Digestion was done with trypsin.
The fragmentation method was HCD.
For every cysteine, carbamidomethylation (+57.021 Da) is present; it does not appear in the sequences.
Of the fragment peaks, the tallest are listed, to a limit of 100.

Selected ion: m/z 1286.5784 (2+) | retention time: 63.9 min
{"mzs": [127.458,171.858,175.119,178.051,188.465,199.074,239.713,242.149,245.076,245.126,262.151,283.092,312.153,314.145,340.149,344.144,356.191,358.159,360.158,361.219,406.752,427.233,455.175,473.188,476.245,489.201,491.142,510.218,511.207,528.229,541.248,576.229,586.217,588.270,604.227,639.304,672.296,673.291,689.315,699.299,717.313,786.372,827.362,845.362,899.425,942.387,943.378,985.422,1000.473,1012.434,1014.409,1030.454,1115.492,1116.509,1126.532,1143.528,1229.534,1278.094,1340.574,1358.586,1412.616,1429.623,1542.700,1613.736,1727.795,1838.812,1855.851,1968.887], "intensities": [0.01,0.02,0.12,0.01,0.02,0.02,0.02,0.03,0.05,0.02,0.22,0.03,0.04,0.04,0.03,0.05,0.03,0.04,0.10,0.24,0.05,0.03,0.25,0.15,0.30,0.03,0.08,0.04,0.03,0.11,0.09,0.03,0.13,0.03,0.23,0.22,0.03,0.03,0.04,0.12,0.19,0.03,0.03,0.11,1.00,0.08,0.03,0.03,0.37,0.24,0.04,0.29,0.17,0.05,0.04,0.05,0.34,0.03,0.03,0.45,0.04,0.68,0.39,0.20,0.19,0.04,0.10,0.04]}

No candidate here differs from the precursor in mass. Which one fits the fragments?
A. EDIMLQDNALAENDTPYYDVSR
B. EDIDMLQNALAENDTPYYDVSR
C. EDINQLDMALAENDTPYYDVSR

Which one? B, EDIDMLQNALAENDTPYYDVSR. Totals of matched b and y ions: 20 for A, 23 for B and 17 for C.

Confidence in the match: firm
Identified fragments:
175.12 y1+
242.15 int. LQ
245.08 b2+
245.13 y2-NH3+
262.15 y2+
314.15 int. QNA
340.15 b3-H2O+
344.14 int. DID
356.19 int. LQN
358.16 b3+
360.16 int. IDM
361.22 y3+
455.18 b4-H2O+
473.19 b4+
476.25 y4+
576.23 a5+
586.22 b5-H2O+
604.23 b5+
639.30 y5+
689.32 a6+
699.30 b6-H2O+
717.31 b6+
827.36 b7-H2O+
845.36 b7+
899.43 y7+
942.39 b8-NH3+
1000.47 y8+
1012.43 b9-H2O+
1030.45 b9+
1115.49 y9+
1143.53 b10+
1229.53 y10+
1340.57 y11-H2O+
1358.59 y11+
1412.62 y12-NH3+
1429.62 y12+
1542.70 y13+
1613.74 y14+
1727.80 y15+
1838.81 y16-NH3+
1855.85 y16+